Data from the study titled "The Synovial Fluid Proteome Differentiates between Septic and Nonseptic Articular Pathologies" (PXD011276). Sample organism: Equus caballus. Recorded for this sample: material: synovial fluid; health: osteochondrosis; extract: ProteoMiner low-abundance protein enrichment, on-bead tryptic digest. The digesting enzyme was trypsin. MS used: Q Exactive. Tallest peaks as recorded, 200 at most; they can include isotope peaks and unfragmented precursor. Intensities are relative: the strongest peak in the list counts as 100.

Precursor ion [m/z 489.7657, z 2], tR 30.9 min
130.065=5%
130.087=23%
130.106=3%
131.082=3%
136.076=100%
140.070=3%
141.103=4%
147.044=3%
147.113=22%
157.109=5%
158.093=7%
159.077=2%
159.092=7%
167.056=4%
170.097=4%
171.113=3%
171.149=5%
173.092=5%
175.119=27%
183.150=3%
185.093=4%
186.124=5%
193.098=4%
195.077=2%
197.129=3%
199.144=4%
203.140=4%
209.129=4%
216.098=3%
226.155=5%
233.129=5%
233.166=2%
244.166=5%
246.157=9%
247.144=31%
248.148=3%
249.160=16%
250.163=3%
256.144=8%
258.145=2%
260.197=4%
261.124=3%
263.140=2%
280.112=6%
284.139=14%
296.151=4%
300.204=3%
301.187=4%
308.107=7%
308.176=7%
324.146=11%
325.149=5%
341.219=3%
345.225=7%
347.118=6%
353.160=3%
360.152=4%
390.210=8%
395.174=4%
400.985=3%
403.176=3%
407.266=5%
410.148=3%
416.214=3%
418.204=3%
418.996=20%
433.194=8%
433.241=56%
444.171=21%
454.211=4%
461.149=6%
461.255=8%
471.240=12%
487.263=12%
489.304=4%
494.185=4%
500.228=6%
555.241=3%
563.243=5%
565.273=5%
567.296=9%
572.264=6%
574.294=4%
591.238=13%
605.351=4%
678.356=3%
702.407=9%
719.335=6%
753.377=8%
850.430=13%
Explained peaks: 147.113 (y1 +K), 260.197 (y2 +I), 407.266 (y3 +F), 567.296 (y4 +C(+57.02)), 753.377 (y5 +W), 850.430 (y6 +P), 226.155 (b2 +KP), 572.264 (b4 +WC(+57.02)), 719.335 (b5 +F), 130.087 (y1-17), 209.129 (b2-17), 555.241 (b4-17), 159.092 (imm(W))
Candidate: KPWC(+57.02)FIK (confidence 99%)
Mods: carbamidomethylation on C4; Molecular formula: C48H71N11O9S; Bonds covered: 6 of 6; Protein: Factor VII-activating protease (HABP2, A0A5F5PJC3); Protein positions: 213-219